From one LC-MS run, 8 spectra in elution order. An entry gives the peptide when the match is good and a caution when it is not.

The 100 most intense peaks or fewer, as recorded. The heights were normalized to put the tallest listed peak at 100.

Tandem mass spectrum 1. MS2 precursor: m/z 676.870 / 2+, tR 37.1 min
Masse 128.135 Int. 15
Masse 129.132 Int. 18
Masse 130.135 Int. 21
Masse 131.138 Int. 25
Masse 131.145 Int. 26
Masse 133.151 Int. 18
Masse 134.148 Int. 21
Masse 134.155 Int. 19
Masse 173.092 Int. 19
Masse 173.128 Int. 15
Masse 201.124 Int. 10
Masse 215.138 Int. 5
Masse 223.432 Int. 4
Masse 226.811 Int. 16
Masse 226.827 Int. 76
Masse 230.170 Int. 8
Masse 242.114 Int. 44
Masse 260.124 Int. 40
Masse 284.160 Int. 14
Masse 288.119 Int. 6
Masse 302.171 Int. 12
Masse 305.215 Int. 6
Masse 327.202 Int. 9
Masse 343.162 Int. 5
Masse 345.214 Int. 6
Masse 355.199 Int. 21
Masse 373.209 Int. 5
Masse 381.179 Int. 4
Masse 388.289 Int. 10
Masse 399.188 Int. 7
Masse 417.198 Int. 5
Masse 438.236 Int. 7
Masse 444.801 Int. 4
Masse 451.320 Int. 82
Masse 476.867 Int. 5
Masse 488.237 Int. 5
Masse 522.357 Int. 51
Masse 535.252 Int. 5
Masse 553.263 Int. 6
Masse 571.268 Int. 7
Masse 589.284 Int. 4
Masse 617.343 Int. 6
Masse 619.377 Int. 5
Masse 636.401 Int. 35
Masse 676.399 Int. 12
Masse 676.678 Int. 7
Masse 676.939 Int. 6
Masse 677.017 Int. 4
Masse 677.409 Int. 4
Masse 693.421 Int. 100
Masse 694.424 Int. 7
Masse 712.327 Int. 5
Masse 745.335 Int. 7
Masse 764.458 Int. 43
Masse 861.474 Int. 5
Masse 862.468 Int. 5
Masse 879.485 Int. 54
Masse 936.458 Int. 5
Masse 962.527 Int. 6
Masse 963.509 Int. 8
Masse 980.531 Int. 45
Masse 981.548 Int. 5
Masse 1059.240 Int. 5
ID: TASLTDAGNAK[+304.2071]
Chance of being right: 99%
Chemical formula: C50[13C]7H98N14[15N]2O21 | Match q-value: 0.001 | Taxon: Bdellovibrio bacteriovorus | Neutral mass: 1351.725 Da
Identified fragments:
128.135  reporter
129.132  reporter
130.135  reporter
131.138  reporter
131.145  reporter
133.151  reporter
134.148  reporter
134.155  reporter
173.092  b2
173.128  int. SL-28
201.124  int. SL
215.138  int. LT
242.114  b3-18
260.124  b3
284.160  int. SLT-18
288.119  int. TDA
302.171  int. SLT
305.215  intact tag
345.214  a4
355.199  b4-18
373.209  b4
417.198  int. SLTD
451.320  y1
522.357  y2
571.268  b6-18
589.284  b6
617.343  y10-18(2+)
619.377  y3-17
636.401  y3
693.421  y4
694.424  y4 M+1
764.458  y5
861.474  y6-18
879.485  y6
962.527  y7-18
963.509  y7-17
980.531  y7

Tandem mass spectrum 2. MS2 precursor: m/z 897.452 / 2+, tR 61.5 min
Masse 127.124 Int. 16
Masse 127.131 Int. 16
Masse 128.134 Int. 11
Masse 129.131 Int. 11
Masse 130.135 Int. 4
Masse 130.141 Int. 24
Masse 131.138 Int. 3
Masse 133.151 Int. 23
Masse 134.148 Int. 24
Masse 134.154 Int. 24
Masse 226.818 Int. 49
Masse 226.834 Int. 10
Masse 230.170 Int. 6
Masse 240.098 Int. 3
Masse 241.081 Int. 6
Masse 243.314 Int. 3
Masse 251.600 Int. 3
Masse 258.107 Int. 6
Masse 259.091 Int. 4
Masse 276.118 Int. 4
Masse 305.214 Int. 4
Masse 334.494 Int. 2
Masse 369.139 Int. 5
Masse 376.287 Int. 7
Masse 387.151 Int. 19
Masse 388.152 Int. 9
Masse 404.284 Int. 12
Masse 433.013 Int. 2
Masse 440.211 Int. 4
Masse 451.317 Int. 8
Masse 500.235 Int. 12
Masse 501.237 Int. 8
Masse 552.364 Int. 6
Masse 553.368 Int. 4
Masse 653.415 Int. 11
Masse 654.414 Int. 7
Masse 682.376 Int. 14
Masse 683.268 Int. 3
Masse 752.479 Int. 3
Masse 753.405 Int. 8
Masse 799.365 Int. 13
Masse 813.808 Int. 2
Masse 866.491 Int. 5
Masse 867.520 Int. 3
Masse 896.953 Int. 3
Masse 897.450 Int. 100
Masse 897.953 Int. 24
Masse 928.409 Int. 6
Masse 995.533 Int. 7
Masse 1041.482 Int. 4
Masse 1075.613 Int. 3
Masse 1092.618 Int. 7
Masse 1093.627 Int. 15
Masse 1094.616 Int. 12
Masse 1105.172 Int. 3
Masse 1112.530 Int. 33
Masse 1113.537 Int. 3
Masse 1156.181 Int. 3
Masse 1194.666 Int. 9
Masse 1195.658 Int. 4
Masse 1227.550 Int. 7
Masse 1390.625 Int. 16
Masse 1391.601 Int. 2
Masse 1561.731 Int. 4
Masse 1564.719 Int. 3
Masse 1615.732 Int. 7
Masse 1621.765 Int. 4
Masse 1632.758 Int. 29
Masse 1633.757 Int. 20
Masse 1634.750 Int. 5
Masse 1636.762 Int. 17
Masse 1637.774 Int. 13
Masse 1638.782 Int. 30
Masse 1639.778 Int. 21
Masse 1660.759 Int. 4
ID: [+304.2071]-VYDALEVQN[-17.0265]GNER
Chance of being right: 30%
Competing matches: [+304.2071]-VYDALEVQNGN[-17.0265]ER [30%]; [+304.2071]-VYDALEVQ[-17.0265]NGNER [10%]
Neutral mass: 1792.889 Da
Identified fragments (top candidate):
127.124  reporter
127.131  reporter
128.134  reporter
129.131  reporter
130.135  reporter
130.141  reporter
131.138  reporter
133.151  reporter
134.148  reporter
134.154  reporter
305.214  intact tag
376.287  a1
404.284  b1
682.376  b3
683.268  y6-17
753.405  b4
799.365  y7
866.491  b5
897.450  parent(2+)
897.953  parent(2+) M+1
928.409  y8
995.533  b6
1041.482  y9
1094.616  b7
1112.530  y10
1113.537  y10 M+1
1227.550  y11
1390.625  y12

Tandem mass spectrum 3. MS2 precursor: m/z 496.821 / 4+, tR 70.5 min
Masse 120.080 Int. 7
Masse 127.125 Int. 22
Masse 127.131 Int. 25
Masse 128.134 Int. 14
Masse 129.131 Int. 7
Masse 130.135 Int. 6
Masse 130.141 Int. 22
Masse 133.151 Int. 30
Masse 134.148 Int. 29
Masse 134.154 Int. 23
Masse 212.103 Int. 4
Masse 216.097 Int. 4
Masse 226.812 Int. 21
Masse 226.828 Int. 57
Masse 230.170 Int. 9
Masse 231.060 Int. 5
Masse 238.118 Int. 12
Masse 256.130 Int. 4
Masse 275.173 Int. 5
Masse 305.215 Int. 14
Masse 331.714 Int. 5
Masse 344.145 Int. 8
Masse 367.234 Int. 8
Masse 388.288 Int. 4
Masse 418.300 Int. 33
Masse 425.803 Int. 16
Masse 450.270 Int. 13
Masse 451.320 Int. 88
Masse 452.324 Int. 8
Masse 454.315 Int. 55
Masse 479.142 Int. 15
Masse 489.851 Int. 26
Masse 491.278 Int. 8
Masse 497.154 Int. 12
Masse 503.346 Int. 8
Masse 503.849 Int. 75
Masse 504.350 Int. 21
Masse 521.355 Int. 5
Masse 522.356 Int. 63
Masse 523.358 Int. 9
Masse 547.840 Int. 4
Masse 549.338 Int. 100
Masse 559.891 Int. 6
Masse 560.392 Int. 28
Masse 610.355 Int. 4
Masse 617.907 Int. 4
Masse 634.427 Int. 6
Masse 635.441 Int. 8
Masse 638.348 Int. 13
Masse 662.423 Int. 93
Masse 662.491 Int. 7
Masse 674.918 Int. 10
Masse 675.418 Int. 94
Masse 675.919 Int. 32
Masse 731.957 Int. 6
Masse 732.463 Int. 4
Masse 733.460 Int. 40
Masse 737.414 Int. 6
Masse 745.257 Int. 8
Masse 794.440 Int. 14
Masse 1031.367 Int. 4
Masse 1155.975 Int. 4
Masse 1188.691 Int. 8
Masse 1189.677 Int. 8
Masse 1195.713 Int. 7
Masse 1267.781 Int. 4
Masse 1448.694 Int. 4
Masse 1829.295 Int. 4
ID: [+304.2071]-LK[+304.2071]GVLN[+0.9840]DLAK[+304.2071]
Chance of being right: 98%
Chemical formula: C72[13C]21H161N15[15N]6O24 | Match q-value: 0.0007 | Neutral mass: 1983.255 Da
Identified fragments:
127.125  reporter
127.131  reporter
128.134  reporter
129.131  reporter
130.135  reporter
130.141  reporter
133.151  reporter
134.148  reporter
134.154  reporter
231.060  int. N[+0.9840]D
305.215  intact tag
344.145  int. LN[+0.9840]D
418.300  b1
425.803  b2(2+)
451.320  y1
452.324  y1 M+1
454.315  b3(2+)
503.849  b4(2+)
504.350  y2-18
522.356  y2
523.358  y2 M+1
560.392  b5(2+)
617.907  b6(2+)
635.441  y3
675.418  b7(2+)
675.919  b7(2+) M+1
731.957  b8(2+)
732.463  y4-18

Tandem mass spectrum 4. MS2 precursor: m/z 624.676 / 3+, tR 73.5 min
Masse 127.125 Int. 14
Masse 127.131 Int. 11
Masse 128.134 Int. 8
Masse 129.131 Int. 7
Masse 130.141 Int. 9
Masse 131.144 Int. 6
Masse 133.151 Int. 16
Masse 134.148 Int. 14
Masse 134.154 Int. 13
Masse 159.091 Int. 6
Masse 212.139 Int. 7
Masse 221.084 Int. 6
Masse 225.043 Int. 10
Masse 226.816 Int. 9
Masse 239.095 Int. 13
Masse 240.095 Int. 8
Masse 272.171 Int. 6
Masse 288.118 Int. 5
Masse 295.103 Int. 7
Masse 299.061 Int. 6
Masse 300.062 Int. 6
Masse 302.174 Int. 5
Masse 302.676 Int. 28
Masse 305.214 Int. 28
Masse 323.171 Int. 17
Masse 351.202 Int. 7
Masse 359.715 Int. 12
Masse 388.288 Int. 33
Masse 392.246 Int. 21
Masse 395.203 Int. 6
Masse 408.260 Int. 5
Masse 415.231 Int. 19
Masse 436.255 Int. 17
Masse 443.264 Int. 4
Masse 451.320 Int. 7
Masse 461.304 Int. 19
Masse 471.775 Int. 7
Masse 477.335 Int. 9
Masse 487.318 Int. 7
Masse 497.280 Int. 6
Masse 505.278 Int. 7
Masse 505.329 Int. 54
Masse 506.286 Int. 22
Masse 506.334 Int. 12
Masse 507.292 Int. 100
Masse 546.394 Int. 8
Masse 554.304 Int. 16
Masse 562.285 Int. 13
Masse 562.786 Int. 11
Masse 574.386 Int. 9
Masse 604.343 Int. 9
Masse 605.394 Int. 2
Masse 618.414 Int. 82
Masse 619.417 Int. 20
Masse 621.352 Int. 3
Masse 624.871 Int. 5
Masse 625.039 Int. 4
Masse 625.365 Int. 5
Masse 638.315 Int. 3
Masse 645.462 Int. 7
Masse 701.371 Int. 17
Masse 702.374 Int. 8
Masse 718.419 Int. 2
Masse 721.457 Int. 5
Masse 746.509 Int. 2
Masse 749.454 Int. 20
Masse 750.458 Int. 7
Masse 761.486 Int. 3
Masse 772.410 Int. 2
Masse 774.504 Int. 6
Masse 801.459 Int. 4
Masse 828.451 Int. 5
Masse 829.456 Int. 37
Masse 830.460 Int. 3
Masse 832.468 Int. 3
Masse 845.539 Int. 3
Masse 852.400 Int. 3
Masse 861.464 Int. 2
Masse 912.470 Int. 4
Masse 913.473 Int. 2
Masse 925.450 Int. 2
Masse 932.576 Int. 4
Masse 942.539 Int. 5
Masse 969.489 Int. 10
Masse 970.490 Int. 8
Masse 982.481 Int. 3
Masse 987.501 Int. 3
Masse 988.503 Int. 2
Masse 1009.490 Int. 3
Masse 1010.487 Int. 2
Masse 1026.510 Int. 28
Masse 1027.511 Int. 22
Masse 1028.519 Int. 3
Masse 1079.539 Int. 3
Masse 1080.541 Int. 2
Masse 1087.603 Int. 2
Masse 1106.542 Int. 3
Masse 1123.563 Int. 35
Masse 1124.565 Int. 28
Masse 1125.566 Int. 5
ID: [+304.2071]-SILMPGGGT[-18.0106]AFGPQPR
Chance of being right: 40%
Neutral mass: 1871.006 Da
Identified fragments:
127.125  reporter
127.131  reporter
128.134  reporter
129.131  reporter
130.141  reporter
131.144  reporter
133.151  reporter
134.148  reporter
134.154  reporter
272.171  y2
305.214  intact tag
323.171  int. PQP
392.246  b1
477.335  a2
487.318  b2-18
497.280  y4
505.329  b2
506.334  b2 M+1
554.304  y5
562.285  y12(2+)
562.786  y12(2+) M+1
618.414  b3
619.417  b3 M+1
701.371  y6
702.374  y6 M+1
721.457  a4
749.454  b4
750.458  b4 M+1
772.410  y7
912.470  y9
913.473  y9 M+1
942.539  b7-18
969.489  y10
970.490  y10 M+1
1009.490  y11-17
1010.487  y11-17 M+1
1026.510  y11
1027.511  y11 M+1
1028.519  y11 M+2
1106.542  y12-17
1123.563  y12
1124.565  y12 M+1
1125.566  y12 M+2

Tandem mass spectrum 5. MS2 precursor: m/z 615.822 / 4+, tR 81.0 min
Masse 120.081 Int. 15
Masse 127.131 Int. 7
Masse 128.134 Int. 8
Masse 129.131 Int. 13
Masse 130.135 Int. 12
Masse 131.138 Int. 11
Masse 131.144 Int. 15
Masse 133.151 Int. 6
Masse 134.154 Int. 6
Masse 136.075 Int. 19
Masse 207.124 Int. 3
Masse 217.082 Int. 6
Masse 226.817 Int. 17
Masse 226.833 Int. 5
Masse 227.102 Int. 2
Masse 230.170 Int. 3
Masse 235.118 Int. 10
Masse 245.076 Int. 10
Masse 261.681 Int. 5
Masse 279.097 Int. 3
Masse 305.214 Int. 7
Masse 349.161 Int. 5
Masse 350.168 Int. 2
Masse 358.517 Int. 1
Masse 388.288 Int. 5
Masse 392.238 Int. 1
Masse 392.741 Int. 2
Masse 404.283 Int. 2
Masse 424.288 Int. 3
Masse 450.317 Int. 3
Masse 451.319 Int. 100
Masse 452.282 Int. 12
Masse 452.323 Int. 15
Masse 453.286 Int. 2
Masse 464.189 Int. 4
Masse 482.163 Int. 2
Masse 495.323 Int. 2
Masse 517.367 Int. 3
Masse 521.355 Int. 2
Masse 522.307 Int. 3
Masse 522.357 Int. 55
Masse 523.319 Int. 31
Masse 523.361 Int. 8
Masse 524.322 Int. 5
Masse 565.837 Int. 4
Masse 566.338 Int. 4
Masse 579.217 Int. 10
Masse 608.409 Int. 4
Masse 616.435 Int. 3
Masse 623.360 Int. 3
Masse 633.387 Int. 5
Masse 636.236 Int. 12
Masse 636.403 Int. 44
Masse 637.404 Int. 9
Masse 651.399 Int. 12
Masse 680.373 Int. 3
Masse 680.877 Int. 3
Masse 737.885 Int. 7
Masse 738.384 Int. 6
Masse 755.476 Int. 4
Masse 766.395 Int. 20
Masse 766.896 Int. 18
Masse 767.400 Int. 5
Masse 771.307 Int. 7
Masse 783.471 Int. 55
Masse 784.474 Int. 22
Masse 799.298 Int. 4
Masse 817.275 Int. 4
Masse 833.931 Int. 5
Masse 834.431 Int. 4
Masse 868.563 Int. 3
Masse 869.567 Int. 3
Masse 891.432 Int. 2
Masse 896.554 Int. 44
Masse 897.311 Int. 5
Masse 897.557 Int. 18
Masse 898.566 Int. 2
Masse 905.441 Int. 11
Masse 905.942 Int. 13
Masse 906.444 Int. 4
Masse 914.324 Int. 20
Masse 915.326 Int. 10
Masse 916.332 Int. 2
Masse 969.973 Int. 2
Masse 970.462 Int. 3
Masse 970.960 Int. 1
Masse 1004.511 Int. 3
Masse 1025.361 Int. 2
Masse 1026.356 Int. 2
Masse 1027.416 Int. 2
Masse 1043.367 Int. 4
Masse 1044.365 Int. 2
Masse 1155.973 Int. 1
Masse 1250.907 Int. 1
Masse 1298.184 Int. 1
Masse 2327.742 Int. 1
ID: [+304.2071]-FAIFIPHNDN[+0.9840]GYDEAK[+304.2071]
Chance of being right: 95%
Chemical formula: C101[13C]14H168N22[15N]4O33 | Taxon: Bdellovibrio bacteriovorus | Neutral mass: 2459.259 Da
Identified fragments:
120.081  immonium F
127.131  reporter
128.134  reporter
129.131  reporter
130.135  reporter
131.138  reporter
131.144  reporter
133.151  reporter
134.154  reporter
136.075  immonium Y
207.124  int. PH-28
217.082  int. DE-28
235.118  int. PH
245.076  int. DE
261.681  y2(2+)
279.097  int. YD
305.214  intact tag
349.161  int. PHN
350.168  int. PHN M+1
424.288  a1
451.319  y1
452.282  b1
452.323  y1 M+1
453.286  b1 M+1
464.189  int. PHND
482.163  int. HNDN[+0.9840]
495.323  a2
522.357  y2
523.319  b2
523.361  y2 M+1
524.322  b2 M+1
565.837  b7(2+)
566.338  b7(2+) M+1
579.217  int. PHNDN[+0.9840]
608.409  a3
633.387  y3-18
636.236  int. PHNDN[+0.9840]G
636.403  b3
637.404  b3 M+1
651.399  y3
680.373  b9(2+)
680.877  b9(2+) M+1
737.885  b10(2+)
738.384  b10(2+) M+1
755.476  a4
766.395  b11(2+)
766.896  b11(2+) M+1
767.400  b11(2+) M+2
783.471  b4
784.474  b4 M+1
868.563  a5
869.567  a5 M+1
896.554  b5
897.557  b5 M+1
898.566  b5 M+2
905.441  b13(2+)
905.942  b13(2+) M+1
906.444  b13(2+) M+2

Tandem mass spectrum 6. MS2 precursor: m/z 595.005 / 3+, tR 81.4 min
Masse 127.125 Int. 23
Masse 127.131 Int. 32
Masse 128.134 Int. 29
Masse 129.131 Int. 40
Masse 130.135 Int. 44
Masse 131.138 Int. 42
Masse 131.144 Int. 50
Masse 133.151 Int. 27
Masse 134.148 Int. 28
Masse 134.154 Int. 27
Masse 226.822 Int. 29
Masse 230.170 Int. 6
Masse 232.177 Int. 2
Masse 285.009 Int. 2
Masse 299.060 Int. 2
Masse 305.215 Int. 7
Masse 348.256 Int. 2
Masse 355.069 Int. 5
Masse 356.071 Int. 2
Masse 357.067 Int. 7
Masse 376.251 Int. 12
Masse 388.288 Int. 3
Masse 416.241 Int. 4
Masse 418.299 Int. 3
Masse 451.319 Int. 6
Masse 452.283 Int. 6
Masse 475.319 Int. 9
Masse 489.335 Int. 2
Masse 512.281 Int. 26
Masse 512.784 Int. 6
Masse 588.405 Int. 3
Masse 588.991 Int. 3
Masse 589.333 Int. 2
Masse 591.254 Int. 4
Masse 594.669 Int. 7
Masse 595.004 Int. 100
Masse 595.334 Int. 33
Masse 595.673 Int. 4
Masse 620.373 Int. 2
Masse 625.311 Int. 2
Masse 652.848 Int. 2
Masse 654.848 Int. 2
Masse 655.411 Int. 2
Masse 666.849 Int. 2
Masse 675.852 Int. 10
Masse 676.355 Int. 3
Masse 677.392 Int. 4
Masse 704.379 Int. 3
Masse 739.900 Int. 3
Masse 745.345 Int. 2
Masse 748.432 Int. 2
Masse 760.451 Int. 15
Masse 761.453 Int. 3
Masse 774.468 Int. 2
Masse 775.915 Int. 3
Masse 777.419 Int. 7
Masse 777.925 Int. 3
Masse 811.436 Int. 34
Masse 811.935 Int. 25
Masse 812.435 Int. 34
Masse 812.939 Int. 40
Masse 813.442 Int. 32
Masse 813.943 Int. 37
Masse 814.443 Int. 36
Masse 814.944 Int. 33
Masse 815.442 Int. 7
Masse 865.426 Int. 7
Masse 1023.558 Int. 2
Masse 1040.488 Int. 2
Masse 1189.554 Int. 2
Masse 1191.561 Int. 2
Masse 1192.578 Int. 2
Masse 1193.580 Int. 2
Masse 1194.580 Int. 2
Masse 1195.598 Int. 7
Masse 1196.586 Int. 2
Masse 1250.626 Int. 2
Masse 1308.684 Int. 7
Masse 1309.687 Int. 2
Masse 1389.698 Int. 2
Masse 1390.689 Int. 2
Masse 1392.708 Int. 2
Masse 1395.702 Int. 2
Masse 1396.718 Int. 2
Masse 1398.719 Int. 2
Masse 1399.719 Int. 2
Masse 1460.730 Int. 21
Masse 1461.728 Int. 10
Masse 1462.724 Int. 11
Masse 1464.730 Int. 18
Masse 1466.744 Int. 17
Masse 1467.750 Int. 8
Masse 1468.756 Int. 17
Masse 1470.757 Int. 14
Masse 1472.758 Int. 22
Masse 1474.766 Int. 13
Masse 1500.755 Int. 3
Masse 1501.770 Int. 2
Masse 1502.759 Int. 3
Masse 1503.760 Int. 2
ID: unknown
Neutral mass: 1781.993 Da

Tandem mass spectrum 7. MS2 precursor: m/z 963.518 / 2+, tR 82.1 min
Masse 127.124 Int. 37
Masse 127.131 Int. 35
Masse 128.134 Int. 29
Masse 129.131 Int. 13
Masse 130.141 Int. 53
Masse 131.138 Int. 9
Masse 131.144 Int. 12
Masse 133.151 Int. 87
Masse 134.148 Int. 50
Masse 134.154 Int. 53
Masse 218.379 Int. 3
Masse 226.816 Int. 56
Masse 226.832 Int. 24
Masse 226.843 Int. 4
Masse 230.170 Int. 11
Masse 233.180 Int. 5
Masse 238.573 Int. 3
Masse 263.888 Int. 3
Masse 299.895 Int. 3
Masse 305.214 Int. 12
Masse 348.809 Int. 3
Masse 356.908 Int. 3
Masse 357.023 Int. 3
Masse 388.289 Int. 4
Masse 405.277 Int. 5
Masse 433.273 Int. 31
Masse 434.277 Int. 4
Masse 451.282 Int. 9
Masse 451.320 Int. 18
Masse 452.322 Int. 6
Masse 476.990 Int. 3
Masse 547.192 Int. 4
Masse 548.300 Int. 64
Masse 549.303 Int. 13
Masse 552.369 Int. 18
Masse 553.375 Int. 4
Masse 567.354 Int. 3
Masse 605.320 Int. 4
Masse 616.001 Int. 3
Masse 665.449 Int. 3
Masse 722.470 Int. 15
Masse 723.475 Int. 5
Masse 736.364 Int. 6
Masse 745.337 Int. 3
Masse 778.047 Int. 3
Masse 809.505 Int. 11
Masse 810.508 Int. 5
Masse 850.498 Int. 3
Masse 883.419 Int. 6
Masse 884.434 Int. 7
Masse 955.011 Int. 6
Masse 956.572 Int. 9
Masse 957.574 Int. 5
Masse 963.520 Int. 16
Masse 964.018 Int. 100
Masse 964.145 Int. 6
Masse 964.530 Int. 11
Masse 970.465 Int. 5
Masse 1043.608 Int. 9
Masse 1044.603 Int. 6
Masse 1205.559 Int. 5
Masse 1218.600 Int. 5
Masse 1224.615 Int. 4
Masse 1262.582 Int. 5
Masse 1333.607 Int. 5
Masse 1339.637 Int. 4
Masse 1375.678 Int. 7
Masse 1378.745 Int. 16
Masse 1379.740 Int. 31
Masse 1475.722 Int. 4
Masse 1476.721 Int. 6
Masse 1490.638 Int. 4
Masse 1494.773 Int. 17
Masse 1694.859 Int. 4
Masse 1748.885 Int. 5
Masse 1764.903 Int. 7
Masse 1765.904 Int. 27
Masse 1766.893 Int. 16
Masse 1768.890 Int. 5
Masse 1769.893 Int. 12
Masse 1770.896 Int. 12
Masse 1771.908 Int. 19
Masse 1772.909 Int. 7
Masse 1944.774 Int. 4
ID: [+304.2071]-QN[+0.9840]GMFSFSGLTK[+304.2071]
Chance of being right: 99%
Chemical formula: C74[13C]14H138N16[15N]4O25S | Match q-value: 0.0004 | Neutral mass: 1925.021 Da
Identified fragments:
127.124  reporter
127.131  reporter
128.134  reporter
129.131  reporter
130.141  reporter
131.138  reporter
131.144  reporter
133.151  reporter
134.148  reporter
134.154  reporter
305.214  intact tag
405.277  a1
433.273  b1
434.277  b1 M+1
451.320  y1
452.322  y1 M+1
548.300  b2
549.303  b2 M+1
552.369  y2
553.375  y2 M+1
605.320  b3
665.449  y3
722.470  y4
723.475  y4 M+1
736.364  b4
809.505  y5
810.508  y5 M+1
883.419  b5
955.011  parent-17(2+)
956.572  y6
957.574  y6 M+1
963.520  parent(2+)
970.465  b6
1043.608  y7
1044.603  y7 M+1
1378.745  y10
1475.722  b11
1476.721  y11-17

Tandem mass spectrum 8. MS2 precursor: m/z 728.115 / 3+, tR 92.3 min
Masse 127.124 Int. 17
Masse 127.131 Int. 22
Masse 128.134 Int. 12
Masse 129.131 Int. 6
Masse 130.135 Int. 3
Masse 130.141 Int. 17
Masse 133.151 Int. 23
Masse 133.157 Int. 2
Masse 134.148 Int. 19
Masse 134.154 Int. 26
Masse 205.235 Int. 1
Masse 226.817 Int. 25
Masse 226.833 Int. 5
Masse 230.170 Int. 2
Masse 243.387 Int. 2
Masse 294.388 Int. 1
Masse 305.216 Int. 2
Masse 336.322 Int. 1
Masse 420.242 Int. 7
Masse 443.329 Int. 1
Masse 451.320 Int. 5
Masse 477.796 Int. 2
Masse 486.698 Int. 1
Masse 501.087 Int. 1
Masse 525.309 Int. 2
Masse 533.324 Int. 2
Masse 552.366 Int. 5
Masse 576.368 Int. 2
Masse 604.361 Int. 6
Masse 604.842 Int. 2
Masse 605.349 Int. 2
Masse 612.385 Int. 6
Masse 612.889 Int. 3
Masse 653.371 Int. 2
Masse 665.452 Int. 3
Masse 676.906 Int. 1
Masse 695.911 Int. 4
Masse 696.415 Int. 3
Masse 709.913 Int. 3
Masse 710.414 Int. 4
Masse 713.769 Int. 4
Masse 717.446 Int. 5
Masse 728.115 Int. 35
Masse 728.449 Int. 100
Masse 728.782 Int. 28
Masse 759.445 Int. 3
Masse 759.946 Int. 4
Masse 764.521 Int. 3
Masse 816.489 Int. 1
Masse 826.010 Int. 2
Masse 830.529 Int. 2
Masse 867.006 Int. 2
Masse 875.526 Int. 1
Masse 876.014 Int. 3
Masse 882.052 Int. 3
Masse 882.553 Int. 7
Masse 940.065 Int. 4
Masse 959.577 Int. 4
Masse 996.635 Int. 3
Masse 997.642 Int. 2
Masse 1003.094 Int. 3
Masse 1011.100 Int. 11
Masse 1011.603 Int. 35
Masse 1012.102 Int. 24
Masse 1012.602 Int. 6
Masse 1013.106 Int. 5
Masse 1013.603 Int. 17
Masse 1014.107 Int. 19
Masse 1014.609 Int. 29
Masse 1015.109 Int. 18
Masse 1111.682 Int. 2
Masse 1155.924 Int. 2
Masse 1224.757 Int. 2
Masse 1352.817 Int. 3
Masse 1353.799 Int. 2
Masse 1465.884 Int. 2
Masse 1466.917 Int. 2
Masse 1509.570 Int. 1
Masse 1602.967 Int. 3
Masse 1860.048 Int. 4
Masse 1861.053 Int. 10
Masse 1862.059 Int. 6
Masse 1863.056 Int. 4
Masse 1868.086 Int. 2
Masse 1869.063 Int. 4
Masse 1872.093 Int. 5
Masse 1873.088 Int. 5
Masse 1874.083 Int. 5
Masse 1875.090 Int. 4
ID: no confident match
Neutral mass: 2181.323 Da

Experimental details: Digest: trypsin. Source instrument: Orbitrap Fusion Lumos.